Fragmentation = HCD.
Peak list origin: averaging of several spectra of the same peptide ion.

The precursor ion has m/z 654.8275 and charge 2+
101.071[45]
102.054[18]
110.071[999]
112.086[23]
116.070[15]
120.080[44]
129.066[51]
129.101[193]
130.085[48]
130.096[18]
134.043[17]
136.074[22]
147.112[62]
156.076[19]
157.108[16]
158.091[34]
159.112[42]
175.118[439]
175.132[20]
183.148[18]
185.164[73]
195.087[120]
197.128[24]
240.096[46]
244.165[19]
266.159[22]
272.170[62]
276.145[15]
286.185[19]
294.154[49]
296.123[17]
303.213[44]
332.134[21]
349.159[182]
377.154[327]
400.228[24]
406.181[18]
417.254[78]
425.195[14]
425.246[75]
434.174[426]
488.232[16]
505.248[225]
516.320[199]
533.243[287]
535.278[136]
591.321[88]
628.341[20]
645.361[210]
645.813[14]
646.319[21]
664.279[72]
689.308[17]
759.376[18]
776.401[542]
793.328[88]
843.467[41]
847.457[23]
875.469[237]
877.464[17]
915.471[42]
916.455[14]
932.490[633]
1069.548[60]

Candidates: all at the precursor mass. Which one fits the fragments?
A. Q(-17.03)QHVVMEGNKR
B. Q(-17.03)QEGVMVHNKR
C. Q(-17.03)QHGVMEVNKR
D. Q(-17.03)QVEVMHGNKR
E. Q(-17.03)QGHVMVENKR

Selected: C, Q(-17.03)QHGVMEVNKR. Tally of matched b and y ions: 8 for A, 6 for B, 16 for C, 6 for D and 12 for E.

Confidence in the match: near certain, 99%
Assigned peaks:
- y_1+, 175.118
- y_2+, 303.213
- y_3+, 417.254
- y_4+, 516.320
- y_5+, 645.361
- y_6+, 776.401
- y_7+, 875.469
- y_8+, 932.490
- y_9+, 1069.548
- y_9++, 535.278
- b_2+, 240.096
- b_3+, 377.154
- b_4+, 434.174
- b_5+, 533.243
- b_6+, 664.279
- b_7+, 793.328
- y_1-H2O+, 157.108
- y_1-NH3+, 158.091
- y_2-NH3+, 286.185
- y_3-NH3+, 400.228
- y_5-NH3+, 628.341
- y_6-NH3+, 759.376
- y_8-NH3+, 915.471
- a_3+, 349.159
- a_4+, 406.181
- a_5+, 505.248
- precursor-H2O++, 645.813
- int HG, 195.087
- int HGV, 294.154
- int HGVM, 425.195
- immonium Q, 101.071
- immonium E, 102.054
- immonium H, 110.071
- immonium R-NH3, 112.086
- precursor-H2O++ isotope, 646.319